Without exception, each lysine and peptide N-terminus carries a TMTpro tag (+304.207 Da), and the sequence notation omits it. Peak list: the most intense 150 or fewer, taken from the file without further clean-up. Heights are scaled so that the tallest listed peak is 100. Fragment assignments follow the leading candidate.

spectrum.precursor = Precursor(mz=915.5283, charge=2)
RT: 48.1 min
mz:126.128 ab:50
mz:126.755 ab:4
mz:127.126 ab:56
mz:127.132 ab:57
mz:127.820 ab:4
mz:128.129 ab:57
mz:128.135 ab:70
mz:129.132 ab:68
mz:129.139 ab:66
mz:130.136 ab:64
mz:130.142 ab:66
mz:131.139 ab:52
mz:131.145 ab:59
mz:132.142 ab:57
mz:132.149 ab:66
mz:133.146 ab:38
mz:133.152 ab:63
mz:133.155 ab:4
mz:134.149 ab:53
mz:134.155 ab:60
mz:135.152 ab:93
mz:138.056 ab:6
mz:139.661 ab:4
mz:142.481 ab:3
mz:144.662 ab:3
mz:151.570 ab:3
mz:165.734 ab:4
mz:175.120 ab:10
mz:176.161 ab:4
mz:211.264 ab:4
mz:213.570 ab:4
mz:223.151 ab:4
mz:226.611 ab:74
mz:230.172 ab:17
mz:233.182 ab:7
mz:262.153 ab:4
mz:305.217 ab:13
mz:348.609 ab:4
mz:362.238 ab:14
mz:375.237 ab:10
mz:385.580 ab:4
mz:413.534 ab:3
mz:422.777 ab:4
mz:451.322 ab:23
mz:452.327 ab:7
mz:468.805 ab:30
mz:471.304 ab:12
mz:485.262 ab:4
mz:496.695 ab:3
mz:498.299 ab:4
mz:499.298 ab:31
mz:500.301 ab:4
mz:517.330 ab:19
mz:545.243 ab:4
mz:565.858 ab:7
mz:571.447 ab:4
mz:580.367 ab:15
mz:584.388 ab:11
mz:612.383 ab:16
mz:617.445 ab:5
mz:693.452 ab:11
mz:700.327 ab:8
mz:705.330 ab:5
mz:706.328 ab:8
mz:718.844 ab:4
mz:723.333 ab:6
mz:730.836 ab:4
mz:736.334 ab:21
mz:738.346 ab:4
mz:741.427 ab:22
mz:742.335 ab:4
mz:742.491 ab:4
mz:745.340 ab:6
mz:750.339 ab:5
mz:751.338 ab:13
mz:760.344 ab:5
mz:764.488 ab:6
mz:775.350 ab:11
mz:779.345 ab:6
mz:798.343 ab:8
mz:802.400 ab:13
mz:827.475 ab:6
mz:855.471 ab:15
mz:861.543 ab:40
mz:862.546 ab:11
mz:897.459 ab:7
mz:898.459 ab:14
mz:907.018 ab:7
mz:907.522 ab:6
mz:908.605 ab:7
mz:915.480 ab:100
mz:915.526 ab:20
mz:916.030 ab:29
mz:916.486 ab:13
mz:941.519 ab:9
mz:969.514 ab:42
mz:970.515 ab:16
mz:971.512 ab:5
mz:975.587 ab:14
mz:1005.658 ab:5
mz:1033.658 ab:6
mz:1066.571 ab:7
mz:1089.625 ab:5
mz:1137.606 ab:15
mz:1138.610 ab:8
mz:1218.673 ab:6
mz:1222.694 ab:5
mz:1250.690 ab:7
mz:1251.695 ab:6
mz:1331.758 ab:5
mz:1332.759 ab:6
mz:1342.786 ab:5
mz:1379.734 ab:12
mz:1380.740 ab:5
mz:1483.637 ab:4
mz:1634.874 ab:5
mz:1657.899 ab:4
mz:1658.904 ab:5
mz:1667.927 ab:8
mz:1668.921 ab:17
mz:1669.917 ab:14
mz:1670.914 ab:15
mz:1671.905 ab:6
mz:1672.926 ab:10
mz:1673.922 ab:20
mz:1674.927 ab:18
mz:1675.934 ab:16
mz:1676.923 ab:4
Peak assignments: [(126.128, "reporter"), (127.126, "reporter"), (127.132, "reporter"), (128.129, "reporter"), (128.135, "reporter"), (129.132, "reporter"), (129.139, "reporter"), (130.136, "reporter"), (130.142, "reporter"), (131.139, "reporter"), (131.145, "reporter"), (132.142, "reporter"), (132.149, "reporter"), (133.146, "reporter"), (133.152, "reporter"), (133.155, "reporter"), (134.149, "reporter"), (134.155, "reporter"), (135.152, "reporter"), (305.217, "tag ion"), (362.238, "b1"), (451.322, "y1"), (452.327, "y1 iso1"), (471.304, "a2"), (485.262, "b6++"), (499.298, "b2"), (500.301, "b2 iso1"), (580.367, "y2"), (584.388, "a3"), (612.383, "b3"), (693.452, "y3"), (741.427, "b4"), (764.488, "y4"), (827.475, "a5"), (855.471, "b5"), (861.543, "y5"), (862.546, "y5 iso1"), (907.018, "parent-NH3++"), (907.522, "parent-NH3++ iso1"), (915.526, "parent++"), (916.030, "parent++ iso1"), (941.519, "a6"), (969.514, "b6"), (970.515, "b6 iso1"), (971.512, "b6 iso2"), (975.587, "y6"), (1066.571, "b7"), (1089.625, "y7"), (1137.606, "b8"), (1138.610, "b8 iso1"), (1218.673, "y8"), (1222.694, "a9"), (1250.690, "b9"), (1251.695, "b9 iso1"), (1331.758, "y9"), (1332.759, "y9 iso1"), (1379.734, "b10"), (1380.740, "b10 iso1")]
Candidate peptides: {"GHLENNPALEK": 0.99}
Mods: only the fixed ones
Bond coverage: 10 of 10
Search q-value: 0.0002
Stretches of unproven order: none

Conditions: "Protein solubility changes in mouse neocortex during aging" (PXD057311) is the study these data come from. Sample organism: Mus musculus. The study examines how protein solubility changes in mouse neocortex during aging, profiling the insoluble proteome (insolubilome) as a readout of proteostasis. Neocortex tissue fractions from mice of different ages were labelled with 18-plex TMT, pooled and fractionated, so every run contains all conditions. Experimental condition: run type: fraction series; material: neocortex; fraction: basic pH fraction 64. The peptides come from proteins digested with trypsin. Precursors were fragmented using HCD; instrument: Orbitrap Exploris 480.